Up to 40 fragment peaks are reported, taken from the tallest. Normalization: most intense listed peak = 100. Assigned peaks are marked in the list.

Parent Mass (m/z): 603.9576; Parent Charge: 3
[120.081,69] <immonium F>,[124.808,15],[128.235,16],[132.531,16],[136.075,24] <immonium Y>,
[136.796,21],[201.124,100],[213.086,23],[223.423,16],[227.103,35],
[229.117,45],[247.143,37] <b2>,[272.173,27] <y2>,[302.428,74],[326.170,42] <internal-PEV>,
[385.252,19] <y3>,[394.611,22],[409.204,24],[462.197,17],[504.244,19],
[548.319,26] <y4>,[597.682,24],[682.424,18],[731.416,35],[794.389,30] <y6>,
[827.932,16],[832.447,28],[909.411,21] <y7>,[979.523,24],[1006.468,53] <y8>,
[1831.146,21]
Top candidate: VFMPEVTPDMDYLPR
Reliability: 0.99
Alternatives: n/a
Modified residues: none
Monoisotopic mass: 1808.8477 Da
Error: +1.8 ppm
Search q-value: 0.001
Organism: Homo sapiens
Measured neutral mass: 1808.851 Da
Peptide ends: one end was not made by the enzyme
Order not fixed by the main ion series: V1-F2, M3-T7, M10-D11, P14-R15

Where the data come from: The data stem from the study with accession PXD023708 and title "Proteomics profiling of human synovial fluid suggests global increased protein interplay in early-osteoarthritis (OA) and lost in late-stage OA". Organism of origin: Homo sapiens. Experimental condition: material: synovial fluid; clinical group: knee osteoarthritis. The protease here was trypsin. Note that the data were acquired on Q Exactive HF-X with HCD fragmentation.